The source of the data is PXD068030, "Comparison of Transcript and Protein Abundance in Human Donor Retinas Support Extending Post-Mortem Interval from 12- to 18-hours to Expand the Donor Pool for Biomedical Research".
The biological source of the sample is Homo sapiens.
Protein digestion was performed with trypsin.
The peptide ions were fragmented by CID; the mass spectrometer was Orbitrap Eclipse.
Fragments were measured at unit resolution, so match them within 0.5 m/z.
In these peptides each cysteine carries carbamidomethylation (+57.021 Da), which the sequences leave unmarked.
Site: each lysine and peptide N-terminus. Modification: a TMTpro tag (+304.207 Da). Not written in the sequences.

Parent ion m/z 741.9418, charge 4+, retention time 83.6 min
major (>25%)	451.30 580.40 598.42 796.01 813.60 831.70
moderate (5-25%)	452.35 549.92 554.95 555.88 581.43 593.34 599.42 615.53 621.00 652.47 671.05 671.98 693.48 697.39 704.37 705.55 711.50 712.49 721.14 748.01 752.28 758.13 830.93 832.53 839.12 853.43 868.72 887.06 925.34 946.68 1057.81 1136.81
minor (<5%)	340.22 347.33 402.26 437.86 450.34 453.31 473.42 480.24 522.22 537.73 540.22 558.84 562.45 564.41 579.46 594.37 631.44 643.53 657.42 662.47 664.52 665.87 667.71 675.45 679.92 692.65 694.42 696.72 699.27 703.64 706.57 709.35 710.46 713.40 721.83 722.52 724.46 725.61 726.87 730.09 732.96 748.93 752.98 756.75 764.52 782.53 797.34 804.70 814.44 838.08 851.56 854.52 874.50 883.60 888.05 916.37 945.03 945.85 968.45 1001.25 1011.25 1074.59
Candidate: AAGAEPDSILKPELLSAIEK
Chance of being right: 0.99
PTMs: only the fixed ones
Chemical formula: C115[13C]21H229N25[15N]6O40
Precursor error: +0.5 ppm
Intensity explained: 29%
Bond coverage: 7 of 19
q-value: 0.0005
From protein: UBX domain-containing protein 6 (UBXN6, Q9BZV1)
Location: 420-439
Neutral mass: 2963.738 Da
Labelled peaks:
* 831.70 = b11^2+
* 580.40 = y2
* 451.30 = y1
* 693.48 = y3
* 946.68 = y6-H2O
* 581.43 = y2 M+1
* 704.37 = b5
* 452.35 = y1 M+1
* 694.42 = y3 M+1
* 851.56 = y5
* 764.52 = y4